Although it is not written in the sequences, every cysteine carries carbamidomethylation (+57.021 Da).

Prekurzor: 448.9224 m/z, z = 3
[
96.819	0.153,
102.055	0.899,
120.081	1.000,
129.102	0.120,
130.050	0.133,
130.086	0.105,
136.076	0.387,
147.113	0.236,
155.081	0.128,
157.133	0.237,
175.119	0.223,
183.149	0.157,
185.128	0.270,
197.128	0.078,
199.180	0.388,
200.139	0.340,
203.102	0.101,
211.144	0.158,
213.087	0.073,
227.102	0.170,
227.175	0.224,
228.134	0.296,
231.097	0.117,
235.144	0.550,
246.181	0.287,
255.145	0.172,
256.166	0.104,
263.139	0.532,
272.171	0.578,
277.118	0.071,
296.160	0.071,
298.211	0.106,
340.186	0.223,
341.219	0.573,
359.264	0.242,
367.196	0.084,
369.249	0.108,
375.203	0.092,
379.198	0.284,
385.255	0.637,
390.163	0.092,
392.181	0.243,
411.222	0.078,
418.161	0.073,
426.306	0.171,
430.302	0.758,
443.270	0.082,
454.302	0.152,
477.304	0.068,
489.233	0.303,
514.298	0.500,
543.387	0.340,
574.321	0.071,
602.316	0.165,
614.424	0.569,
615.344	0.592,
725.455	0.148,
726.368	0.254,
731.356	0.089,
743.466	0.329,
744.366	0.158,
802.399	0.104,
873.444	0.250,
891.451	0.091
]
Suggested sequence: LLNLFETELPR 99%
PTMs: none | Formula: C62H101N15O18 | Monoisotopic mass: 1343.7449 Da | Precursor neutral mass: 1343.745 Da | Order not fixed by the main ion series: F5-E6
Peak labels:
175.119 y1+ +R
272.171 y2+ +P
385.255 y3+ +L
514.298 y4+ +E
615.344 y5+ +T
891.451 y7+ +FE
227.175 b2+ +LL
341.219 b3+ +N
454.302 b4+ +L
255.145 y2-NH3+
873.444 y7-H2O+
199.180 a2+
426.306 a4+
340.186 int(ELP)
375.203 int(NLF)
102.055 immonium E
120.081 immonium F
Apparently also in the isolation window: VYEPLEAIALVK (3+, m/z 448.93): y1+ 147.113, y2+ 246.181, b2+ 263.139, y3+ 359.264, b3+ 392.181, y4+ 430.302, b4+ 489.233, y5+ 543.387, b5+ 602.316, y6+ 614.424, b6+ 731.356, y7+ 743.466, b7+ 802.399

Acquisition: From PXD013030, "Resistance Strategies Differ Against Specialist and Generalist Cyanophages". The sample: organism: Synechococcus; treatment: cyanophage infection. The enzyme used for digestion was trypsin. The peptide ions were fragmented by HCD; the mass spectrometer was Q Exactive.